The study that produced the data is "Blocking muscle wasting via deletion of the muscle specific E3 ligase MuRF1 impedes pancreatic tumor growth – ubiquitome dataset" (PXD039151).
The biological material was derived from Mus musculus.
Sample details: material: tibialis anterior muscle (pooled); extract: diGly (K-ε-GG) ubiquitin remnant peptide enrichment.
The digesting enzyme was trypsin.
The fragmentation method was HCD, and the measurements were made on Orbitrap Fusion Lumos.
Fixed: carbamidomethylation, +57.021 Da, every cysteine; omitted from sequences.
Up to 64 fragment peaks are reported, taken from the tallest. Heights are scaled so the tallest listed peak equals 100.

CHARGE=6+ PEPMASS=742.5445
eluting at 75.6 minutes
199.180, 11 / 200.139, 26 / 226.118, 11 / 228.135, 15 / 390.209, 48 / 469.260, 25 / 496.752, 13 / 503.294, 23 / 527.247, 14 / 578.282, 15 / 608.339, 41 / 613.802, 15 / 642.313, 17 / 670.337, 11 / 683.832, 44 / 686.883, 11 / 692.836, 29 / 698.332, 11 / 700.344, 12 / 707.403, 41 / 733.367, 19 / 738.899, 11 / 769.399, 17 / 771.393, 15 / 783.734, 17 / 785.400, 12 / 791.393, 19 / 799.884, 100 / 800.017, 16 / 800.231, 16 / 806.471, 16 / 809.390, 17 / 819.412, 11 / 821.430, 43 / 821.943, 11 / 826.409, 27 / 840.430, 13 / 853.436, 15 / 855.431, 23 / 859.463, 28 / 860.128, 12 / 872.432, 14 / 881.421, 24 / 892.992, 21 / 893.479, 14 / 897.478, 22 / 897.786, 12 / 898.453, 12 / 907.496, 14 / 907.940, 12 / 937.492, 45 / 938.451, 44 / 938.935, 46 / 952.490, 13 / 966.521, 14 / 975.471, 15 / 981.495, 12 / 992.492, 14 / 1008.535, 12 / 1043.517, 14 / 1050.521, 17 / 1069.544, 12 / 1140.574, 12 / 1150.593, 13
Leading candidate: AEAHFSLVHYAGTVDYNIIGW(+31.99)LDKNKDPLNETVVGLYQK
Estimated confidence: long shot, 35%
Could also be: something unlisted (likely, 65%)
Neutral mass: 4449.223 Da
Interpreted peaks: 200.139: internal-NI-CO, 228.135: internal-NI, 496.752: b9++, 578.282: b10++, 608.339: y5, 613.802: b11++, 642.313: b12++, 683.832: b13-H2O++, 692.836: b13++, 707.403: y6, 733.367: b14-H2O++, 783.734: y20+++, 799.884: b15++, 806.471: y7, 821.430: y21+++, 855.431: b8, 859.463: y15++, 881.421: b16++, 938.451: b17++, 992.492: b9, 1150.593: y10